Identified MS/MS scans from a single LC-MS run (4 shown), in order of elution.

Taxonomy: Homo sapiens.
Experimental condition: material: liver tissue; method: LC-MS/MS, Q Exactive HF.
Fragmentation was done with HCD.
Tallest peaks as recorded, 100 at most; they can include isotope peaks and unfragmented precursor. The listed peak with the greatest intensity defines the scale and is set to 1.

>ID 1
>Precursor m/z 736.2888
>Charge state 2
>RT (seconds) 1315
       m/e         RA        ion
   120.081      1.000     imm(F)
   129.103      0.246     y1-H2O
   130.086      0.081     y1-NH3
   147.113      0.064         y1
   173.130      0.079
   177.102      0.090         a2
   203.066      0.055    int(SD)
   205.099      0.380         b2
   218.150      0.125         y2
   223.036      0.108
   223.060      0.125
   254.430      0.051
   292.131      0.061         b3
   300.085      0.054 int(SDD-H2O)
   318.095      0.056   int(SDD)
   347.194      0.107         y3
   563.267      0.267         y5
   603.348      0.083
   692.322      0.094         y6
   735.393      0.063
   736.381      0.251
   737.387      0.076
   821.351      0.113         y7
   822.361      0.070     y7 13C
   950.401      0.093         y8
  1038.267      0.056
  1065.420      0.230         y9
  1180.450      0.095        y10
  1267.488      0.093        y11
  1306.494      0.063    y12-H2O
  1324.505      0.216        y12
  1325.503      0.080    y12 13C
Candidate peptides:
* FGSDDEEESEEAK (very high)
Formula: C59H86N14O30 | Error: -0.3 ppm

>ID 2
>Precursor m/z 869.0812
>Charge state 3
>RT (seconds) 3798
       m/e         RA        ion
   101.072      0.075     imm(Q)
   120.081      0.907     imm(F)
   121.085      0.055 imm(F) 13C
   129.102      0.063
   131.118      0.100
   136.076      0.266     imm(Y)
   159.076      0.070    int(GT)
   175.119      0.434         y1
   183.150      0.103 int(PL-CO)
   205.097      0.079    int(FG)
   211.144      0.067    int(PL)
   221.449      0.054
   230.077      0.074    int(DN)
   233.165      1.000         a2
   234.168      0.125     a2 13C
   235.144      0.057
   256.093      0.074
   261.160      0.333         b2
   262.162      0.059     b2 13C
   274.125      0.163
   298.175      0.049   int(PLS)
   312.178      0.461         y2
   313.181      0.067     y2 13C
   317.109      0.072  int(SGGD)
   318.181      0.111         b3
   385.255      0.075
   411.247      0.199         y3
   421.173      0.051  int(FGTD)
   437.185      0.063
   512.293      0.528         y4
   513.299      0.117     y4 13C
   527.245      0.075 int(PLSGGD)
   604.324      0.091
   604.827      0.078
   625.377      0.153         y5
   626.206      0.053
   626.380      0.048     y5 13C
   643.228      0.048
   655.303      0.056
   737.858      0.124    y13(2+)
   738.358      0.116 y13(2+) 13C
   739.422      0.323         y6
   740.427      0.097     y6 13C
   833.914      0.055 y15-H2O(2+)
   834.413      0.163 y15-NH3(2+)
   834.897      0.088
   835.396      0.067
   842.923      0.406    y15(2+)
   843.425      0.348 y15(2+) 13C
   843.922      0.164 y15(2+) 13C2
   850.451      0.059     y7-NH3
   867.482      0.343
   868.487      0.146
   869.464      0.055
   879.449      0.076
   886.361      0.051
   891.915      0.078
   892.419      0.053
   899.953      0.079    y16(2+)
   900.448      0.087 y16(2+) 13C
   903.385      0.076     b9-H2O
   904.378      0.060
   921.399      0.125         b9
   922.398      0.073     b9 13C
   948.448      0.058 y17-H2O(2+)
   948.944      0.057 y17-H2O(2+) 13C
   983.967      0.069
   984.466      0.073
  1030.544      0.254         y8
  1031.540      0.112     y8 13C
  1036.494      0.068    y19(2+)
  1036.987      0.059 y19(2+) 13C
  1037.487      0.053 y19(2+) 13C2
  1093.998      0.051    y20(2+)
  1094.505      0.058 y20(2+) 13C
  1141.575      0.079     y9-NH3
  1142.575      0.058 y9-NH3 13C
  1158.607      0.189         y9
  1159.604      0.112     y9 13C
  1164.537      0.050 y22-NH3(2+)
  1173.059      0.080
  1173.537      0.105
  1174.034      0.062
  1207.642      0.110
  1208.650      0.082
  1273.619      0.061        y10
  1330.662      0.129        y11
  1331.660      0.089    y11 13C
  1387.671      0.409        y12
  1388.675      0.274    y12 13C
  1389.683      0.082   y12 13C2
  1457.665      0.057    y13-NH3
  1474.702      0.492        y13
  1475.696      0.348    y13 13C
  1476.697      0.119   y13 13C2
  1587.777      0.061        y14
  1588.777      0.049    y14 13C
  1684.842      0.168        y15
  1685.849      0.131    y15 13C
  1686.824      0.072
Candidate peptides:
* LFGTDGTDNPLSGGDQYQNITVHR (very high)
Formula: C111H169N33O40 | Error: +0.5 ppm

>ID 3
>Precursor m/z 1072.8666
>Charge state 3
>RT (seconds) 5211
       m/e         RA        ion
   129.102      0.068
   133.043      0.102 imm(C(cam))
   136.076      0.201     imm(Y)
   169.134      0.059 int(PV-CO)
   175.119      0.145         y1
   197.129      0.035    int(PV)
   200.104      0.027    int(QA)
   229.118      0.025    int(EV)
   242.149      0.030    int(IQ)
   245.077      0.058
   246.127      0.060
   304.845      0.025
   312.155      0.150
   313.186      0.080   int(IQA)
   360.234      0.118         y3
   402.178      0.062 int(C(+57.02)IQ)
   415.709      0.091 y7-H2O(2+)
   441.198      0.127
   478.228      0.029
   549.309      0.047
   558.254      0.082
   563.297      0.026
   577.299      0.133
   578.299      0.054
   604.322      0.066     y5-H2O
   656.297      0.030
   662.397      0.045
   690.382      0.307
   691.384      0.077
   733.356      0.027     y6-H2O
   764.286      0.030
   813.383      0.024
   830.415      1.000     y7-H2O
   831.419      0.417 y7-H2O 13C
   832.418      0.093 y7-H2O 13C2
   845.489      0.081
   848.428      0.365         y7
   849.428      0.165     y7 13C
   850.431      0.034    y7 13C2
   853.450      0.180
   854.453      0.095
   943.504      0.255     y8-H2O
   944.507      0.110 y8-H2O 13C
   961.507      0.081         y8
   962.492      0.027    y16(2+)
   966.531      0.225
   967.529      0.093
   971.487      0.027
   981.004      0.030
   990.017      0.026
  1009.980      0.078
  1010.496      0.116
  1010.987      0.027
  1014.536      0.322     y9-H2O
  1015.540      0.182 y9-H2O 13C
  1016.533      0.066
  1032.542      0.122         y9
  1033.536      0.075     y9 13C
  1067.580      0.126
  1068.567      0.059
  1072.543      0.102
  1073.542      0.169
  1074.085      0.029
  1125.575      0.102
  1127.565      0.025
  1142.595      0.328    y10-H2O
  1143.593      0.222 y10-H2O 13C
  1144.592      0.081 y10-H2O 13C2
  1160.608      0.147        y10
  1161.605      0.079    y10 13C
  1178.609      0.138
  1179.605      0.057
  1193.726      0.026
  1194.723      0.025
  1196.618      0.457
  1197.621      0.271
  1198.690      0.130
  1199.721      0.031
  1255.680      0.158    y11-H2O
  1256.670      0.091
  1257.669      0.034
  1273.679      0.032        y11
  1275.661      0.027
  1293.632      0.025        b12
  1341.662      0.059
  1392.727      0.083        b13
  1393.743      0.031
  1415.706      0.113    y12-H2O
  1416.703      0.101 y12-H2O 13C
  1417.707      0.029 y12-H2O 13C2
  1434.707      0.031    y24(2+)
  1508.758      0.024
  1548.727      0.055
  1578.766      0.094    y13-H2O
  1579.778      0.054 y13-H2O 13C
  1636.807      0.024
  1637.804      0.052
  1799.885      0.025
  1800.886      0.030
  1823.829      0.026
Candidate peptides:
* AGGYEVIYLTEPVVEYC(+57.02)IQALPEFDGKR (high)
Formula: C147H222N34O45S | Error: -2.2 ppm

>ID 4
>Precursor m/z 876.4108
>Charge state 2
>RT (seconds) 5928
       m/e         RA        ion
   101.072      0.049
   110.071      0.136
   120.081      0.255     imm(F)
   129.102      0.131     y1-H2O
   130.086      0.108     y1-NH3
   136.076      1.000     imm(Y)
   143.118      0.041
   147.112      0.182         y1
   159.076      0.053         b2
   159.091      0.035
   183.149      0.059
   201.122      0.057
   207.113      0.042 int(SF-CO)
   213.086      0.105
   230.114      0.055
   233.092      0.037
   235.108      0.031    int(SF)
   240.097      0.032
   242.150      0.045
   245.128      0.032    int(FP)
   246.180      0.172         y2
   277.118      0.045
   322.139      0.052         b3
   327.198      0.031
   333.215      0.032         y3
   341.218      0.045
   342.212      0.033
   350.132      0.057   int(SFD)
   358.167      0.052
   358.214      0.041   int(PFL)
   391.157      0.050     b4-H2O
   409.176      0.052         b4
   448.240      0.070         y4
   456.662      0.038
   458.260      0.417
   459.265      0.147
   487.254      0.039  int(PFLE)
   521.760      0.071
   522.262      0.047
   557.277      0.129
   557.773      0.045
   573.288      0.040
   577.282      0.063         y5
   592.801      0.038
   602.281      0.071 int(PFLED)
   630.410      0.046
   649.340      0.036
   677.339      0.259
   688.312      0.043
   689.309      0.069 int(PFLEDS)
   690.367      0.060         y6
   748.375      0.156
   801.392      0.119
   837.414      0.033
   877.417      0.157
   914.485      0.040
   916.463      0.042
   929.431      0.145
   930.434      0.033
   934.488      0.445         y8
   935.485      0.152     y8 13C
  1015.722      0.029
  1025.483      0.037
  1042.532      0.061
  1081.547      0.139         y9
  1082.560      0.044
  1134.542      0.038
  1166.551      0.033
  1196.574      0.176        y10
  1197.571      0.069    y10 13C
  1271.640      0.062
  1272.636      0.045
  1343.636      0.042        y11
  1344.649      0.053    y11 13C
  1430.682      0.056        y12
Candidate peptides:
* TGYSFDFPFLEDSVK (very high)
Formula: C83H114N16O26 | Error: -1.1 ppm